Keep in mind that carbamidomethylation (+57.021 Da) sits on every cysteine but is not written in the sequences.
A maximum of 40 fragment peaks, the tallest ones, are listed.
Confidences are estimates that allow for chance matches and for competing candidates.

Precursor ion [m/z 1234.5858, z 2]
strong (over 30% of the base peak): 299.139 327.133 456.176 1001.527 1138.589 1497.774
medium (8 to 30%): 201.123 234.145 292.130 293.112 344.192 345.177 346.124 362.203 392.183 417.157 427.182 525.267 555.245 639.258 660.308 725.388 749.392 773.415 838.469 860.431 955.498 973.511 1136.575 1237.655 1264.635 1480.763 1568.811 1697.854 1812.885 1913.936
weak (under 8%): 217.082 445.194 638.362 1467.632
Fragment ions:
201.123  int VT
217.082  int TD
234.145  y(2)
292.130  int YQ
293.112  int YE
299.139  a(2)
327.133  b(2)
344.192  y(3)-H2O
345.177  y(3)-NH3
346.124  int TDE
362.203  y(3)
392.183  int YEV
445.194  int EVTD
456.176  b(3)
525.267  y(4)
555.245  b(4)
725.388  y(6)
749.392  y(12)++
838.469  y(7)
1001.527  y(8)
1138.589  y(9)
1237.655  y(10)
1467.632  b(12)
1480.763  y(12)-NH3
1497.774  y(12)
1568.811  y(13)
1697.854  y(14)
1812.885  y(15)
1913.936  y(16)
Proposed peptide: YYEVTDEAPYVHYLSLYQSK - almost certain
Molecular formula: C116H162N24O36 | Precursor mass error: -0.5 ppm | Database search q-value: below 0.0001 | From protein: Coronin (DPMN_178952, A0A9D4EDQ1) | Protein positions: 291-310 | Species: Dreissena polymorpha | Precursor neutral mass: 2467.157 Da | Stretches of unproven order: P9-Y10, S15-L16, S19-K20

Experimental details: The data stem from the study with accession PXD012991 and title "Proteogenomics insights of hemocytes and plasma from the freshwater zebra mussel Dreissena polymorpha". The analysed material came from Dreissena polymorpha. Digested with trypsin. Data acquired on Q Exactive.